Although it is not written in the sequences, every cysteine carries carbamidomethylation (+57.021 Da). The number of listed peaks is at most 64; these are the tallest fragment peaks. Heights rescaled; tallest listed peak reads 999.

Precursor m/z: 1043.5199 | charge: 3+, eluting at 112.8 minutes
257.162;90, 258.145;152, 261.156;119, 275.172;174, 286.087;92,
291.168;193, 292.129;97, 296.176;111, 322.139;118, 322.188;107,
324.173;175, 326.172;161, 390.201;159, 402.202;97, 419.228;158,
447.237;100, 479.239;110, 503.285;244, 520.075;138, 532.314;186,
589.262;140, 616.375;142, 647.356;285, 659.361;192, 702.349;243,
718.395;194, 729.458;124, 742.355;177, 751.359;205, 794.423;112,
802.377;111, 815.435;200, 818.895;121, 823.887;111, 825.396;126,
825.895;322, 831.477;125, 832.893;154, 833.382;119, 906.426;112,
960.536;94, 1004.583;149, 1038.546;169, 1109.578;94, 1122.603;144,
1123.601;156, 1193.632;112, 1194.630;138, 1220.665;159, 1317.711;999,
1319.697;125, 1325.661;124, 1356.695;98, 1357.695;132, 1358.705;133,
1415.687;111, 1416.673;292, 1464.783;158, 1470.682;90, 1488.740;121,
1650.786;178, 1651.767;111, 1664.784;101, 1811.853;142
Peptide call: [+42.0106]-LWHEGHKDIVEDYFPSEFQLILDQK
How sure: 0.75
Neutral mass: 3127.538 Da
Fragment annotation: 257.162 = y2-H2O; 258.145 = y2-NH3; 275.172 = y2; 324.173 = b2-H2O; 390.201 = y3; 479.239 = b3; 503.285 = y4; 589.262 = internal-PSEFQ; 616.375 = y5; 659.361 = y11++; 702.349 = internal-PSEFQL; 729.458 = y6; 742.355 = b12-H2O++; 751.359 = b12++; 802.377 = b6; 823.887 = b13-H2O++; 832.893 = b13++; 906.426 = b14++; 1004.583 = y8; 1220.665 = y10; 1317.711 = y11; 1325.661 = y22++; 1464.783 = y12; 1664.784 = b13; 1811.853 = b14

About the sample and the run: organism=Bombyx mori. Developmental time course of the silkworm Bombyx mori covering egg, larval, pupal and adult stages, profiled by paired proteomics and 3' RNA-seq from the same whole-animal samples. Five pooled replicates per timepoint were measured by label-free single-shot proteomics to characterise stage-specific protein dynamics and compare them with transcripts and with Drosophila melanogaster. Sample conditions: material: whole animal; time: pupa, day 3 post-pupation; stage: pupa. The peptides come from proteins digested with trypsin. MS instrument: Orbitrap Exploris 480 | fragmentation: HCD.